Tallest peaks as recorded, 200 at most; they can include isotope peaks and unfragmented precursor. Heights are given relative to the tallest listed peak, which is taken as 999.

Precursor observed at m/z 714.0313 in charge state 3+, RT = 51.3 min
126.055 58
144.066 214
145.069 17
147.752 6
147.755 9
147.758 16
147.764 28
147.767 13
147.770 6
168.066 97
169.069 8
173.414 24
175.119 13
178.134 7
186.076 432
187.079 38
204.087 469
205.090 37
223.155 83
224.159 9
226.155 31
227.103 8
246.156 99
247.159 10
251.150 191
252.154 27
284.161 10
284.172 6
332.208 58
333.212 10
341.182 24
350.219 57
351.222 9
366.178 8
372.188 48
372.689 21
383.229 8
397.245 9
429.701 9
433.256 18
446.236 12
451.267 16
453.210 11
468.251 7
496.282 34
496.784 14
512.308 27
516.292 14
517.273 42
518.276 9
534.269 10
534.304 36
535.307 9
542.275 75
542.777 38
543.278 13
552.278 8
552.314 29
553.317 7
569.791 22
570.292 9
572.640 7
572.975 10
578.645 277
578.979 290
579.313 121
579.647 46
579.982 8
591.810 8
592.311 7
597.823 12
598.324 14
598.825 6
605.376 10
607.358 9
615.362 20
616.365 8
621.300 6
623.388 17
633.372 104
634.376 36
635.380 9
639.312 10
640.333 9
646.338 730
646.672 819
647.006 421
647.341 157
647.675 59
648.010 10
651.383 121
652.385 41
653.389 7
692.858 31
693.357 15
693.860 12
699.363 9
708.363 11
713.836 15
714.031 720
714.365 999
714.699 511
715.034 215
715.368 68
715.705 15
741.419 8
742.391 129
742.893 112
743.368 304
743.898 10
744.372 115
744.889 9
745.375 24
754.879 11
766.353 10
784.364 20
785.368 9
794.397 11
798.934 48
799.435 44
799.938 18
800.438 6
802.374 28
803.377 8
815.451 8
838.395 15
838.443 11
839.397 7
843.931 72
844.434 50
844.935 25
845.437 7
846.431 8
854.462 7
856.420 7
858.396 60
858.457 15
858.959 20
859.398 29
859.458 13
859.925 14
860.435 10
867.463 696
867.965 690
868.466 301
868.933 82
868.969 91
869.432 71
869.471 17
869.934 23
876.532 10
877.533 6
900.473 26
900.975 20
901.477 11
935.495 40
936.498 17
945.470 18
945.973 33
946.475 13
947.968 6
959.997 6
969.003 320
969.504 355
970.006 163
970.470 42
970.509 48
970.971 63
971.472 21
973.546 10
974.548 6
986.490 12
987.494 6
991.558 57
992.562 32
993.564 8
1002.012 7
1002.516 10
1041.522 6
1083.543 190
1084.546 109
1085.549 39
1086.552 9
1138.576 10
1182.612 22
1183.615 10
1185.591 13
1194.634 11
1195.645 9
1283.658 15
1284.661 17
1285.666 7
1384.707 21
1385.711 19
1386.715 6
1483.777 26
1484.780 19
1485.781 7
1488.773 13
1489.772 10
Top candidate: HLVT(hexnac)T(hexnac)VPKDPEAAEAR
Probability: 85%
Not ruled out: n/a
Mods: an N-acetylhexosamine on T4 and an N-acetylhexosamine on T5 | Chemical formula: C91H150N24O35 | Calculated mass: 2139.0695 Da | Precursor error: +1.2 ppm | Share of listed intensity explained: 31% | Bond coverage: 12 of 15 | Residues whose order the peaks leave open: P10-E11, A13-E14
Labelled peaks: y1 175.119; a2 223.155; a2 M+1 224.159; y2 246.156; y2 M+1 247.159; b2 251.150; b2 M+1 252.154; b3-H2O 332.208; b3-H2O M+1 333.212; PKD internal 341.182; b3 350.219; b3 M+1 351.222; y7++ 372.188; y7++ M+1 372.689; y8++ 429.701; y4 446.236; y5 517.273; y5 M+1 518.276; y10++ 542.275; y10++ M+1 542.777; y10++ M+2 543.278; y11++ 591.810; y11++ M+1 592.311; b9++ 699.363; precursor+++ 714.031; precursor+++ M+1 714.365; precursor+++ M+2 714.699; precursor+++ M+3 715.034; y7 743.368; y7 M+1 744.372; y7 M+2 745.375; y8 858.396; y8 M+1 859.398; y14++ 945.470; y14++ M+1 945.973; y14++ M+2 946.475; b14++ 947.968; y9 986.490; y9 M+1 987.494; y15++ 1002.012; y15++ M+1 1002.516; y10 1083.543; y10 M+1 1084.546; y10 M+2 1085.549; y10 M+3 1086.552; y11 1182.612; y11 M+1 1183.615

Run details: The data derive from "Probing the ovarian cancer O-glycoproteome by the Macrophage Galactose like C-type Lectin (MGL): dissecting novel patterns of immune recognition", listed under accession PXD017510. Species: Homo sapiens. Recorded for this sample: strain: SKOV-3; material: total cell lysate; genotype: COSMC knockout (SimpleCell); medium: McCoy's 5a with 10% fetal calf serum; health: ovarian cancer; extract: VVA lectin weak affinity chromatography Tn-glycopeptide enrichment. Digestion protease: trypsin. The peptide ions were fragmented by HCD; the mass spectrometer was Orbitrap Fusion.